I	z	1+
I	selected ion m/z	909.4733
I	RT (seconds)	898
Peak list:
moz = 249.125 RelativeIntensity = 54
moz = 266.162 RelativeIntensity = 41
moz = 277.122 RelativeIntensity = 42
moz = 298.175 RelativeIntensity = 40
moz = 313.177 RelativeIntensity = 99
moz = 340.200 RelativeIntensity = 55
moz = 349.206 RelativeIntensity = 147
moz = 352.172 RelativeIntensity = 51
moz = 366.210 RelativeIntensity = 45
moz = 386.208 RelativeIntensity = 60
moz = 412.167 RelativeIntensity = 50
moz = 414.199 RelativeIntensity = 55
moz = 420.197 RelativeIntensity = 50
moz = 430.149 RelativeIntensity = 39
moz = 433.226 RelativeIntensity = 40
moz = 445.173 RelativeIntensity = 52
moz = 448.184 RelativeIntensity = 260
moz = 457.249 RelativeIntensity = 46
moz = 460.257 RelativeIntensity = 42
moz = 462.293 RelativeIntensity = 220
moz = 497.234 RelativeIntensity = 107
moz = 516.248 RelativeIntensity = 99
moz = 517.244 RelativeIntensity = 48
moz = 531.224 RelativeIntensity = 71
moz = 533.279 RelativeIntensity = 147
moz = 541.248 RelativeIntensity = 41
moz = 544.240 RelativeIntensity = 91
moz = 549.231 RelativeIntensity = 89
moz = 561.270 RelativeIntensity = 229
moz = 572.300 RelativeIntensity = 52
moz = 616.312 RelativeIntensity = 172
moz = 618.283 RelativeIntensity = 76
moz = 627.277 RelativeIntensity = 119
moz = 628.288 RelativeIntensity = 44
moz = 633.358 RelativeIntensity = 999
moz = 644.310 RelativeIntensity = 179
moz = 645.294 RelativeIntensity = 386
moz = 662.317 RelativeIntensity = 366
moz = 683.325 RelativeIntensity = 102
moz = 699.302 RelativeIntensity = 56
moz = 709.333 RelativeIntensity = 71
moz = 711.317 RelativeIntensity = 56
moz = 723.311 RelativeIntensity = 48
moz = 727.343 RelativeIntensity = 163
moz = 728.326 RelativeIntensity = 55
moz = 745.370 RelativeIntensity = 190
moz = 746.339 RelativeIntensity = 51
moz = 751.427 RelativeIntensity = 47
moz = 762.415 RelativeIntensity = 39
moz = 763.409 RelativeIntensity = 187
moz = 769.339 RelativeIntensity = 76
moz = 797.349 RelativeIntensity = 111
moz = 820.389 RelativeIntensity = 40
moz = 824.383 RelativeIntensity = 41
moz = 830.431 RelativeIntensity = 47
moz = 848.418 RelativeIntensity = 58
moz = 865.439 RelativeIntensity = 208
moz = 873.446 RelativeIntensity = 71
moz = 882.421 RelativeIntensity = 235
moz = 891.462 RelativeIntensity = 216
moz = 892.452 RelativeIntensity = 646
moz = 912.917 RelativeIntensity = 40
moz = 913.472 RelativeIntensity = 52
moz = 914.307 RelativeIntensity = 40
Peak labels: 349.206 = y3 +TTK; 462.293 = y4 +L; 633.358 = y6 +GN; 277.122 = b2 +FE; 448.184 = b4 +GN; 561.270 = b5 +L; 662.317 = b6 +T; 544.240 = b5-NH3; 644.310 = b6-H2O; 645.294 = b6-NH3; 746.339 = b7-NH3; 249.125 = a2; 533.279 = a5; 891.462 = precursor-H2O; 892.452 = precursor-NH3; 386.208 = int GNLT; 414.199 = int EGNL
Suggested sequence: FEGNLTTK 99%
Modifications: none
Molecular formula: C40H64N10O14
Calculated monoisotopic mass: 908.4603 Da
Precursor mass error: +6.2 ppm
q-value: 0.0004
Order not shown by the fragments: F1-E2, G3-N4, T7-K8

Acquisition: The biological source of the sample is Homo sapiens. Conditions of this sample: material: pancreatic islets; clinical group: non-diabetic donor; treatment: none (untreated); extract: HLA class I-bound peptides (W6/32 immunoprecipitation). No enzymatic digestion preceded the measurement of these peptides. Tandem mass spectra were obtained on timsTOF SCP.